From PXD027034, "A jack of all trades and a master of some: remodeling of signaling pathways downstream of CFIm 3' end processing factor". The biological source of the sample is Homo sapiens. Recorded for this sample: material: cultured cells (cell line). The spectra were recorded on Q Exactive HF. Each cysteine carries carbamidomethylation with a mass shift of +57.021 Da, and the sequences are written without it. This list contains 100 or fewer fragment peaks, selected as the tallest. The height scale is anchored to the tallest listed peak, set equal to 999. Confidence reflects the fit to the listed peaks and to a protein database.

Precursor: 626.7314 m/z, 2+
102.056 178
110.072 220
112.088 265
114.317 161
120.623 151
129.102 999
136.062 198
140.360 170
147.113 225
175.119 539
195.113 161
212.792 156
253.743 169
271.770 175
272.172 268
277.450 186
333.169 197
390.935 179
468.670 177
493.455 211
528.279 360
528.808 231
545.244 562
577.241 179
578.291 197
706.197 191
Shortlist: none found
Neutral mass: 1251.448 Da